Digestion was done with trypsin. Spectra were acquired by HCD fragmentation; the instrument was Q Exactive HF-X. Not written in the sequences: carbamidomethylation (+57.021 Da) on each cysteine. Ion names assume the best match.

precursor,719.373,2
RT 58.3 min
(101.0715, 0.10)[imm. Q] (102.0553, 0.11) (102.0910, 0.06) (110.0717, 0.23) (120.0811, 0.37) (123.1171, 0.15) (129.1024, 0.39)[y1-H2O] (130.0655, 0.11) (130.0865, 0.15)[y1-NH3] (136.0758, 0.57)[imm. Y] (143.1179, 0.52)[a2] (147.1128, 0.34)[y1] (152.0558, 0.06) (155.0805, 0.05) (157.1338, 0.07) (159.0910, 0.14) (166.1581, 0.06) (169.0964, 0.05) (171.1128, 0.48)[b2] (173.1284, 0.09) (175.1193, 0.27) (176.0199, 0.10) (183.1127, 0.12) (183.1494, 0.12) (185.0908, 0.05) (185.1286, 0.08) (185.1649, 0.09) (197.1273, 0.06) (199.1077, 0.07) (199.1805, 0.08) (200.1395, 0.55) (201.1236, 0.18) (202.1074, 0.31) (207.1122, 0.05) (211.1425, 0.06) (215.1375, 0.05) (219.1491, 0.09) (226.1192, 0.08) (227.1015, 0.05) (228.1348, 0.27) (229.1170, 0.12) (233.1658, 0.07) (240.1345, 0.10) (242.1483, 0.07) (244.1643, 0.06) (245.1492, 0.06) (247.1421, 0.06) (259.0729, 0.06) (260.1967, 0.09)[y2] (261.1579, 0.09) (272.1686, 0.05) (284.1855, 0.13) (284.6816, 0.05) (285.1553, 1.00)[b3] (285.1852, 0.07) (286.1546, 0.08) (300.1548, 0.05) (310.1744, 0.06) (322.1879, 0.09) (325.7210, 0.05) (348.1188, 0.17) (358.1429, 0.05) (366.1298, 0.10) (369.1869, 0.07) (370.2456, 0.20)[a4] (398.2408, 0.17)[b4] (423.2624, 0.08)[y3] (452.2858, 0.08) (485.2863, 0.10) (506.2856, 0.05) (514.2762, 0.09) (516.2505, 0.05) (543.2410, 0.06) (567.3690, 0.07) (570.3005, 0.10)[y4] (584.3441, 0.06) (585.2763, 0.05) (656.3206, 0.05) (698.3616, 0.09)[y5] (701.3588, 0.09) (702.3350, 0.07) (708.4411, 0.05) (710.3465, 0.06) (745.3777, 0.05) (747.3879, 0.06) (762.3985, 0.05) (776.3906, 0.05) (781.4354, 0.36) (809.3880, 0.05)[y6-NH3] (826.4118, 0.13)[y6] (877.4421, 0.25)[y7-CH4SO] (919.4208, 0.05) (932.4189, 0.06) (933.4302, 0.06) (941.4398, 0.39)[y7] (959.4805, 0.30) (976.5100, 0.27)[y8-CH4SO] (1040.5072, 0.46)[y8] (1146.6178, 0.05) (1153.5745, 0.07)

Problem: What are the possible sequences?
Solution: GINIVDQQM(+15.99)YLK
Confidence: 0.99

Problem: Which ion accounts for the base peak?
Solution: For m/z 285.1553, the assignment is b3: the first 3 residues (GIN), charge 1+.

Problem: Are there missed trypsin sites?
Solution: No, none.